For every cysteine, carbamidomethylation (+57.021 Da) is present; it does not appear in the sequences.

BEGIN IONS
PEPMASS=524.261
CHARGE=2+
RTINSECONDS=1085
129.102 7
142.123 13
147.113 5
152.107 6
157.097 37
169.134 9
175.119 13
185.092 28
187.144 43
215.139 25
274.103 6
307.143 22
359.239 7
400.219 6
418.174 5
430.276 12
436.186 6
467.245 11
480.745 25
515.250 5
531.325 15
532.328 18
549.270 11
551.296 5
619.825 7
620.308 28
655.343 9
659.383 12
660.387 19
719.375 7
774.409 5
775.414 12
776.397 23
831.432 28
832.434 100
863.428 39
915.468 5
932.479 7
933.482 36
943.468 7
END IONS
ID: SPSGVALECK (0.99)
Elemental formula: C43H74N12O16S | Cleavages seen: 9 of 9 | Observed mass: 1046.507 Da
Annotation: 129.102 (y1-H2O) | 147.113 (y1) | 157.097 (a2) | 185.092 (b2) | 307.143 (y2) | 418.174 (y3-H2O) | 436.186 (y3) | 480.745 (y9++) | 515.250 (precursor-H2O++) | 549.270 (y4) | 620.308 (y5) | 719.375 (y6) | 776.397 (y7) | 863.428 (y8)

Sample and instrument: The sample was digested using trypsin. The peptide ions were fragmented by HCD; the mass spectrometer was Orbitrap Exploris 480.